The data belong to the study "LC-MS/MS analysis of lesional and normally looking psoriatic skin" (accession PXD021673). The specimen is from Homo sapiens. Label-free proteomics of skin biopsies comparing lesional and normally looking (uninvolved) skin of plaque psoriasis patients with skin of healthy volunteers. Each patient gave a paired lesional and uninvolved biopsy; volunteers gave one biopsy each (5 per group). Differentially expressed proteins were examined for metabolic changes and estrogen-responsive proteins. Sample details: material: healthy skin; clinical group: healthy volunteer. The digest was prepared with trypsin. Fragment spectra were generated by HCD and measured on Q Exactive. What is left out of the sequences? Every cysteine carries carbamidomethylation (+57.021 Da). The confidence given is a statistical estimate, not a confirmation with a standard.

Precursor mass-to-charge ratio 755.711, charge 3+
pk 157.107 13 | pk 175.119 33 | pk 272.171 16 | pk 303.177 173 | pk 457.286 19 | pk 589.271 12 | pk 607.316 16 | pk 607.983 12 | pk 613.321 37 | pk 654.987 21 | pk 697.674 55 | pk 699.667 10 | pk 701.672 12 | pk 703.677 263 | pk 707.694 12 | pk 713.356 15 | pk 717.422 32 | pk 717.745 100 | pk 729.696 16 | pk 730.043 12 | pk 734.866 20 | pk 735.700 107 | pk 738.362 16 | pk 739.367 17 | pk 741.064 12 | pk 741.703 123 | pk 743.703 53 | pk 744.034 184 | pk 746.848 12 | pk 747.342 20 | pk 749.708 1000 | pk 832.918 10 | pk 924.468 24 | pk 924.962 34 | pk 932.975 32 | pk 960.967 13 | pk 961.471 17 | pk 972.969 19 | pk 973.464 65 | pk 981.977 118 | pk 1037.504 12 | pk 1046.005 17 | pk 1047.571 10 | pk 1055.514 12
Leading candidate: GAP[Oxidation]GERGRP[Oxidation]GLP[Oxidation]GAAGARGNDGAR
Estimated confidence: 35%
Matched peaks:
ion	m/z
y1	175.12
y3	303.18
y6	589.27
y16++	734.87
b20++	924.47
b21++	981.98
b23++	1046.01
y1-H2O	157.11
y18-NH3++	832.92
b21-H2O++	972.97
b21-NH3++	973.46
b23-NH3++	1037.50
prec-H2O+++	749.71
b20++ isotope	924.96